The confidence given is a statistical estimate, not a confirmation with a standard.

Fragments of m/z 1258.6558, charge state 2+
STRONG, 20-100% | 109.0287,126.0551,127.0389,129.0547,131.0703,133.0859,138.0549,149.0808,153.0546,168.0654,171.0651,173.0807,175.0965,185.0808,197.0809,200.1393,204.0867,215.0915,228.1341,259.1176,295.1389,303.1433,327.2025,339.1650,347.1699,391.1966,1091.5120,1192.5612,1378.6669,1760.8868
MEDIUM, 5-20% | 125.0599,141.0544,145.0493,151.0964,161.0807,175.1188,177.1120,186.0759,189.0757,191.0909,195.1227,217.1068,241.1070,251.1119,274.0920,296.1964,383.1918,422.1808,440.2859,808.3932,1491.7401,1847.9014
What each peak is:
  228.1341 b2
  327.2025 b3
  200.1393 a2
  1091.5120 y10
  1760.8868 y17
  1192.5612 y11
  1378.6669 y13
  808.3932 y7
  175.1188 y1
  440.2859 b4
  1491.7401 y14
  422.1808 y3
  1847.9014 y18
Match: NIVLTQSPATLSVTPGESVSLSC(cam)R
ID confidence: 99%
Modified residues: carbamidomethylation on C23
Elemental formula: C106H182N30O38S
Monoisotopic mass: 2515.2952 Da
Precursor error: +0.7 ppm
Intensity explained: 29%
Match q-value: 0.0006
From protein: Immunoglobulin kappa chain variable 5-45 like 1 (Igkv5-45l1, A0A8I5ZJM6)
Order taken from the database: N1-I2, T5-Q6, P8-T10, S12-V13, P15-E17, S18-L21, S22-C23

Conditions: Sampled organism(s): Rattus norvegicus. The sample: method: nanoLC-MS/MS, data-dependent acquisition, label-free. Digested with trypsin.